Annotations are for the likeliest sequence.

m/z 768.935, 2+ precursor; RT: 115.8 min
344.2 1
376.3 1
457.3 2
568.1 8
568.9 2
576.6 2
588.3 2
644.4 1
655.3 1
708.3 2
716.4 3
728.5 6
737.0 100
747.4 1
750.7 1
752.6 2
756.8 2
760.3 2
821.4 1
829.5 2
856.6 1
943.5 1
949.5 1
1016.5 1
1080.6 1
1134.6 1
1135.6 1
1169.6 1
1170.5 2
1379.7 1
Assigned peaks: 376.3 (y1 +K(+229.16)), 588.3 (b3 +(+229.16)-NLM), 716.4 (b4 +Q), 829.5 (b5 +L), 943.5 (b6 +N)
Assignment: (+229.16)-NLMQLNM(+15.99)AK(+229.16)
Estimated confidence: 90%
Modifications: a TMT 6/10/11-plex tag on the N-terminus, oxidation on M7 and a TMT 6/10/11-plex tag on K9; Elemental formula: C60[13C]8H119N15[15N]2O18S2; Calculated mass: 1535.8570 Da; Taxon: Mus musculus; Measured neutral mass: 1535.855 Da

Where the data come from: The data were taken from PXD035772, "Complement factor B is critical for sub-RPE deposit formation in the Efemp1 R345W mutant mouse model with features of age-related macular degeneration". Derived from Mus musculus. Proteins were proteolysed with trypsin. Tandem mass spectra were obtained on Orbitrap Fusion Lumos by means of CID fragmentation. Low-resolution MS/MS; allow 0.5 m/z on fragment masses.